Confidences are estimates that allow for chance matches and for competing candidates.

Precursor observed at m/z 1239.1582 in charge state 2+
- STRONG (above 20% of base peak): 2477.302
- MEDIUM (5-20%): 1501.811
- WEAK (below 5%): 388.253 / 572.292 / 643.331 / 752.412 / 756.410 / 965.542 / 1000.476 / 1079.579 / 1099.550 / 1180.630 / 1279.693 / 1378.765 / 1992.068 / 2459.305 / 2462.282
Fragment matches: y3 +IQK 388.253, y8 965.542, y9 +N 1079.579, y10 +T 1180.630, y11 +V 1279.693, y12 +V 1378.765, b5 572.292, b6 +A 643.331, b7 +I 756.410, b9 +DE 1000.476, b10 +V 1099.550, prec 2477.302
Assignment: LIEESAIDEVVVTNTIPHEIQK
How sure: 90%
Modified residues: none; Molecular formula: C109H181N27O38; Calculated mass: 2476.3061 Da; Error: -1.7 ppm; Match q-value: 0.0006; From protein: Phosphoribosyl pyrophosphate synthase-associated protein 2 (Prpsap2, Q8R574); Protein positions: 309-330; Protein's organism: Mus musculus; Precursor neutral mass: 2476.302 Da; Stretches of unproven order: L1-S5, D8-E9, T15-E19, I20-K22

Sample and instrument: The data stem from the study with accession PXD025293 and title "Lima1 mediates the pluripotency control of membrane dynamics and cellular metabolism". The sample was obtained from Mus musculus. Sample details: treatment: proximity-dependent biotinylation of Lima1 interactors; extract: anti-biotin antibody enrichment of biotinylated peptides. Digestion was done with trypsin. Mass spectrometer: timsTOF Pro. Fragment m/z values are singly charged equivalents where a charge could be assigned, and as recorded otherwise.